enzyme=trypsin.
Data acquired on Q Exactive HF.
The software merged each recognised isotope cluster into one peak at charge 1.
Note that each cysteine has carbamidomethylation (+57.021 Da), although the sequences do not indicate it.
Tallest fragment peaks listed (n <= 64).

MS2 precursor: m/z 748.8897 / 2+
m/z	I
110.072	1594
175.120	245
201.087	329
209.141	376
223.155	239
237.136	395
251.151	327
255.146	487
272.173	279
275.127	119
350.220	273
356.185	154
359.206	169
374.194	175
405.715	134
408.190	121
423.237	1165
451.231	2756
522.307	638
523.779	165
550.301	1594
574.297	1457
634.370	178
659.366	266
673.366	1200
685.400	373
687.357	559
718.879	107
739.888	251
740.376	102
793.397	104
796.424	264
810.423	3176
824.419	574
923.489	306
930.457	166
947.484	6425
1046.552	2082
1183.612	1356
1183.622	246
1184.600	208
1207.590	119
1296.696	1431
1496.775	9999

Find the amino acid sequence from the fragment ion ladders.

In neutral form, the 2+ precursor at m/z 748.8897 has a mass of 1495.765 Da.

The y series goes from the C-terminus, and its starting value is water plus a proton (19.018):
y1 175.120: +156.102 = R
y2 272.173: +97.053 = P
y3 359.206: +87.033 = S
y(n) 574.297: +215.091 = perhaps N + T, or Q + S (order unknown)
y(n) 673.366: +99.069 = V
y(n) 810.423: +137.057 = H
y(n) 947.484: +137.061 = H
y(n) 1046.552: +99.068 = V
y(n) 1183.612: +137.060 = H
y(n) 1296.696: +113.084 = L/I
The whole peptide (MH+) lies 200.08 above the last y ion, matching perhaps A + E (order unknown)

The b ions, taken from the N-terminus, build up from a proton (1.007):
b2 201.087: +200.080 = perhaps A + E (order unknown)
b4 451.231: +250.144 = perhaps H + L/I (order unknown)
b5 550.301: +99.070 = V
b6 687.357: +137.056 = H
b7 824.419: +137.062 = H
b8 923.489: +99.070 = V

What the steps support is [200.080]LHVHHV[215.091]SPR; they leave the rest open. L = Leu or Ile.

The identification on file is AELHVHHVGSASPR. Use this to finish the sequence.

The gap of 200.080 is AE, calculated 200.080.
The gap of 215.091 is GSA, calculated 215.091.
Total: 1495.764 Da calculated, 1495.765 Da from the precursor.

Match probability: 99%
Fragment ions:
immonium H	110.072
y1	175.120
b2	201.087
int(HV-CO)	209.141
int(LH-CO)	223.155
int(HV)	237.136
int(LH)	251.151
y2-NH3	255.146
y2	272.173
int(HH)	275.127
int(LHV)	350.220
y3	359.206
int(HVH)	374.194
y8 2+	405.715
a4	423.237
b4	451.231
a5	522.307
y10 2+	523.779
b5	550.301
y6	574.297
a6	659.366
y7	673.366
b6	687.357
prec-H2O 2+	739.888
prec-NH3 2+	740.376
y8-NH3	793.397
a7	796.424
y8	810.423
b7	824.419
b8	923.489
y9-NH3	930.457
y9	947.484
y10	1046.552
y11	1183.612
b12-H2O	1207.590
y12	1296.696
prec	1496.775